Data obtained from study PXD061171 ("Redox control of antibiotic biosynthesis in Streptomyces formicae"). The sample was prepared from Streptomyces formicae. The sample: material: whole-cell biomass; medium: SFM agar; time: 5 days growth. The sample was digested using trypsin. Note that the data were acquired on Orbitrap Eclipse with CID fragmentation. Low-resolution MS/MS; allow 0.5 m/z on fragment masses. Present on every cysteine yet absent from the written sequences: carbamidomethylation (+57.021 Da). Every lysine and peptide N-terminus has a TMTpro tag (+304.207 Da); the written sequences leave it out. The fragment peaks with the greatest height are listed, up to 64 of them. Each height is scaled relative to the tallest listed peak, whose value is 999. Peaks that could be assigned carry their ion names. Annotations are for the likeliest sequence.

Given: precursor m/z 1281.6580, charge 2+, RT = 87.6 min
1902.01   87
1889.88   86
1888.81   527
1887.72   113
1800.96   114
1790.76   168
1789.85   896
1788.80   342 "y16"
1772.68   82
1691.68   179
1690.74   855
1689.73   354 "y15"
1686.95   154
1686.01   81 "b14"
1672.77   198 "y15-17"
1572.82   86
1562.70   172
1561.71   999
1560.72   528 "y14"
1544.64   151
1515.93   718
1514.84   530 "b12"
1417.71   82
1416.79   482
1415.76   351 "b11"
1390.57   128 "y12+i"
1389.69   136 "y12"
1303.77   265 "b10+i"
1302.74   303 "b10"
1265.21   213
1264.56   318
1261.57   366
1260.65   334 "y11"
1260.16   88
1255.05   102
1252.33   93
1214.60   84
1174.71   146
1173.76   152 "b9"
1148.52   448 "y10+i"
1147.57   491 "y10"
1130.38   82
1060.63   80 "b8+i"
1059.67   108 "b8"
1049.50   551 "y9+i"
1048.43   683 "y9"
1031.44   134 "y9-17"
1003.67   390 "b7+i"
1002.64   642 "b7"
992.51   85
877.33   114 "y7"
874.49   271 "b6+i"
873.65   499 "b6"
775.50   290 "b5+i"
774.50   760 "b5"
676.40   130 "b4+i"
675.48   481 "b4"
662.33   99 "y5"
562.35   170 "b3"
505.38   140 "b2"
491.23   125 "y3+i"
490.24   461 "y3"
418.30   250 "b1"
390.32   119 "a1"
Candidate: ISGLVVEGNEIVGNNTGDWER, very high, 99%
Mods: only the fixed ones
Mass error: -1.2 ppm
Share of listed intensity explained: 60%
Bond coverage: 15 of 20
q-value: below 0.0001
Source protein: Lipoprotein (KY5_0159c, A0A291Q0Z9)
Protein positions: 210-230
Order taken from the database: G13-N14, N15-T16, G17-D18, W19-R21